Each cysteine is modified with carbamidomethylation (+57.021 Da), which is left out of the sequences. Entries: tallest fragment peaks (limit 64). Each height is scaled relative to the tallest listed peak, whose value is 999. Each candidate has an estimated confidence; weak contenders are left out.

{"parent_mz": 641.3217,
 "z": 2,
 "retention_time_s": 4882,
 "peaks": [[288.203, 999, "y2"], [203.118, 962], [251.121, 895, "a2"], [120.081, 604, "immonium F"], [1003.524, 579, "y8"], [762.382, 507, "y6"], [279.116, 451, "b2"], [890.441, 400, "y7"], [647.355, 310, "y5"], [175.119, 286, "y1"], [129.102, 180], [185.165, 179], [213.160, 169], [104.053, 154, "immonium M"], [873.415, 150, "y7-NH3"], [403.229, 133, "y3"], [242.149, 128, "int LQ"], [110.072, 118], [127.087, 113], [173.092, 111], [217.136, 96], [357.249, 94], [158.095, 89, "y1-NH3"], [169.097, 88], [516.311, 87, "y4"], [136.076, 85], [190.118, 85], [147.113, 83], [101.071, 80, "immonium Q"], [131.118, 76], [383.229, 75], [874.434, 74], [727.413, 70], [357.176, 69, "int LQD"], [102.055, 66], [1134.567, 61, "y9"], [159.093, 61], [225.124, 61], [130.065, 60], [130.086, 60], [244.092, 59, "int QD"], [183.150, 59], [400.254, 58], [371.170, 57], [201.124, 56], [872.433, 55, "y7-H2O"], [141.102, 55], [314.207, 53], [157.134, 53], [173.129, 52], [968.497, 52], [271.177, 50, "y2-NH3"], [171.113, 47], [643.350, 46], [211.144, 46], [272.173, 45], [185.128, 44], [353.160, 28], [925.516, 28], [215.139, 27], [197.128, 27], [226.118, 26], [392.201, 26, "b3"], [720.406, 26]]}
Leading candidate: FMLQDMIDLR (0.99)
Elemental formula: C56H92N14O16S2 | Error: +2.4 ppm | Share of listed intensity explained: 62% | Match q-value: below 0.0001 | From protein: Uncharacterized protein (DPMN_123942, A0A9D4JS11) | Measured neutral mass: 1280.629 Da

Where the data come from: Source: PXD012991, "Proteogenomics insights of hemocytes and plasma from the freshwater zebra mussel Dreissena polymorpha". The biological source of the sample is Dreissena polymorpha. The proteins underwent trypsin digestion. Spectra were acquired on Q Exactive.